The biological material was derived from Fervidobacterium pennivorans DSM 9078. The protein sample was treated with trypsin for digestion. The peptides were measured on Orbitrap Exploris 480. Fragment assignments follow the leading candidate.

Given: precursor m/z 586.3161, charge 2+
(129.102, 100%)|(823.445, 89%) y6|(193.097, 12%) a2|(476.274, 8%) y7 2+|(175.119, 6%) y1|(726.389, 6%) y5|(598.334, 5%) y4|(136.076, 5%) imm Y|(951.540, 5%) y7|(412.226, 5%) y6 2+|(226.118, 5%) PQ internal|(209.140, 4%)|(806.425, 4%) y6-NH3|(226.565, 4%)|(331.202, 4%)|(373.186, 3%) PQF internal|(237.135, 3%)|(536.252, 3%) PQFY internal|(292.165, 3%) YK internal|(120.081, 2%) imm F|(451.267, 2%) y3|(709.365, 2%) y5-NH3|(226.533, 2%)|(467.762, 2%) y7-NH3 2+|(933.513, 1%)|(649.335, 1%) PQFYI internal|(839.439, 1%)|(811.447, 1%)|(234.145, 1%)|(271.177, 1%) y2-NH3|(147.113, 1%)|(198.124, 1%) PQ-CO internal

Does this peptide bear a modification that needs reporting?
Modifications to report: none.

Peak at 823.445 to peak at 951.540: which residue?
Spacing 128.095 -> lysine (K), residue mass 128.095.

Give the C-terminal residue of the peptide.
Arginine, written R.

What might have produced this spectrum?
GYKPQFYIR, 0.99

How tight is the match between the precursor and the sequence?
With a calculated m/z of 586.3166, the error comes to -0.8 ppm.

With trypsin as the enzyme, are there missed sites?
The peptide contains none.

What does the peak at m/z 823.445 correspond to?
The ion y6 accounts for m/z 823.445: the last 6 residues (PQFYIR), charge 1+.